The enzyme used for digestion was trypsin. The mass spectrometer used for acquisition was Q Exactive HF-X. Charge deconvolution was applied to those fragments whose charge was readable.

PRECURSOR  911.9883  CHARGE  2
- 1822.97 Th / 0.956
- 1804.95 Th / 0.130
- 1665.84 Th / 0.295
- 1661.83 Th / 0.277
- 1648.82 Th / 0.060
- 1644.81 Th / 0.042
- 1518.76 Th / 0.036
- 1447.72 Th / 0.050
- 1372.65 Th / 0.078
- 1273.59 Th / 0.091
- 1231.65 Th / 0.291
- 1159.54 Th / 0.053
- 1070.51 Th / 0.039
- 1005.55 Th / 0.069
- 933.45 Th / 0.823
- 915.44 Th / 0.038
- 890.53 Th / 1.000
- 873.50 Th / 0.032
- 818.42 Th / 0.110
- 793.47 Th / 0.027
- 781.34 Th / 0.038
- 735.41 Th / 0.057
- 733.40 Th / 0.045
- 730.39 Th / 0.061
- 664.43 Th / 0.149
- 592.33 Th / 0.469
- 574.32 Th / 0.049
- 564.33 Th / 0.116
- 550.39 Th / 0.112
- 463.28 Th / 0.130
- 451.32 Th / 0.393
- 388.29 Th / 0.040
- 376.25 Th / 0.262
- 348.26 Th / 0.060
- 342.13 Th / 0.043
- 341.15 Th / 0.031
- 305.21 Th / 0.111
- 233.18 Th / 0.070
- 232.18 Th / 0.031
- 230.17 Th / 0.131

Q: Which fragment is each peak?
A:
451.32 → y1 +K(+304.21)
550.39 → y2 +V
664.43 → y3 +N
793.47 → y4 +E
890.53 → y5 +P
1005.55 → y6 +D
1231.65 → y8 +PE
1447.72 → y10 +SE
376.25 → b1 +(+304.21)-A
463.28 → b2 +S
592.33 → b3 +E
818.42 → b5 +PE
933.45 → b6 +D
1159.54 → b8 +PE
1273.59 → b9 +N
1372.65 → b10 +V
873.50 → y5-NH3
574.32 → b3-H2O
915.44 → b6-H2O
348.26 → a1
564.33 → a3
1822.97 → precursor
341.15 → internal-PEN
342.13 → internal-PED
305.21 → whole tag

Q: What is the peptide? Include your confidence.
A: (+304.21)-ASEPEDPENVK(+304.21) 99%